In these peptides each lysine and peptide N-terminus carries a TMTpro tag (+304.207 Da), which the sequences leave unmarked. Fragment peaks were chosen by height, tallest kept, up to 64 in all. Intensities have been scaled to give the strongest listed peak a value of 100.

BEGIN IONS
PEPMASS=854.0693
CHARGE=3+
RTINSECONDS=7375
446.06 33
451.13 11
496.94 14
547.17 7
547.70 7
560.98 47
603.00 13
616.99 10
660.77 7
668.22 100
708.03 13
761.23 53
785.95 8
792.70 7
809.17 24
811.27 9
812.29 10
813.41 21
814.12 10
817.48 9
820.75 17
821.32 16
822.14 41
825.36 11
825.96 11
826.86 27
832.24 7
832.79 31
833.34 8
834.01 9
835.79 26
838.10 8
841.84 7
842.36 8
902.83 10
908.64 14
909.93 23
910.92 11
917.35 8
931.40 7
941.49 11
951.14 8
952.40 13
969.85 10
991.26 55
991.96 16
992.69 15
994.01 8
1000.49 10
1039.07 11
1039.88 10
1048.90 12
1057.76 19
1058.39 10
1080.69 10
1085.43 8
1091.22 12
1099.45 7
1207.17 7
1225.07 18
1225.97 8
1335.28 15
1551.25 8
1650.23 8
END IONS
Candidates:
1) GLGEM(ox)NATQLWETTM(ox)DPSSR (probable, 90%)
Monoisotopic mass: 2559.1906 Da
Precursor error: -1.8 ppm
Explained intensity: 47%
Cleavages seen: 8 of 19
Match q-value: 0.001
Interpreted peaks:
446.06 y4
547.70 b8(2+)
560.98 y5
660.77 y11-H2O(2+)
668.22 b10(2+)
708.03 y6
761.23 b11(2+)
809.17 y7
825.96 b12(2+)
909.93 y8
910.92 y8 isotope
991.26 b15-H2O(2+)
1000.49 b15(2+)
1039.07 y9
1048.90 b16-H2O(2+)
1057.76 b16(2+)
1207.17 y10-H2O
1225.07 y10
1225.97 y10 isotope
1335.28 b10

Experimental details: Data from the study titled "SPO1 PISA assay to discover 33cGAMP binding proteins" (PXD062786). The specimen is from Bacillus phage SPO1. Recorded for this sample: material: phage-infected cell lysate; extract: soluble protein after heat treatment (PISA); multiplexed conditions: buffer control, 3′3′-cGAMP 200 µM, 3′3′-cGG 200 µM; heat gradient 48–58 °C. Proteolysis: trypsin. MS/MS on Orbitrap Eclipse, fragmentation by CID. Fragments were measured at unit resolution, so match them within 0.5 m/z.